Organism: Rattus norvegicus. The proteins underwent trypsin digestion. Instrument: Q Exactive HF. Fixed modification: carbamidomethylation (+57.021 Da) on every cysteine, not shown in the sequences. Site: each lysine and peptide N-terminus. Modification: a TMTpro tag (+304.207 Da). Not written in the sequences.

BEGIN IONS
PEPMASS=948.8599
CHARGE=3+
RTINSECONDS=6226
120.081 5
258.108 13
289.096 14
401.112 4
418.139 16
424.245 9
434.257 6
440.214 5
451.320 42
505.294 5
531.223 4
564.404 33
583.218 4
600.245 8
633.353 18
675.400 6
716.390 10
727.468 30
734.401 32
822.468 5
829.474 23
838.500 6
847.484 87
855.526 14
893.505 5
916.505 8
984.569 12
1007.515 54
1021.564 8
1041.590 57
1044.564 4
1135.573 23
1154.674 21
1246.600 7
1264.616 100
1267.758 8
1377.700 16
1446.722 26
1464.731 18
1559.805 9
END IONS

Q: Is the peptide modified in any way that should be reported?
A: No, nothing to report.

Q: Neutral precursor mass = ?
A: That works out to 2843.558 Da: (m/z − 1.00728) × 3.

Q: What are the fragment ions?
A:
451.320 → y1
564.404 → y2
727.468 → y3
855.526 → y4
984.569 → y5
1041.590 → y6
1154.674 → y7
1267.758 → y8
434.257 → b1
505.294 → b2
633.353 → b3
734.401 → b4
847.484 → b5
1007.515 → b6
1135.573 → b7
1264.616 → b8
1377.700 → b9
1464.731 → b10
838.500 → y4-17
716.390 → b4-18
829.474 → b5-18
1246.600 → b8-18
1446.722 → b10-18
1559.805 → b11-18
258.108 → int QE
289.096 → int CQ
418.139 → int CQE
531.223 → int LCQE

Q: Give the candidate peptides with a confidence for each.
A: EAQTLCQELSLLIGEQYLK
Match probability: 99%

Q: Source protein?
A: Microtubule-actin cross-linking factor 1 (Macf1, D3ZHV2), residues 2680 to 2698.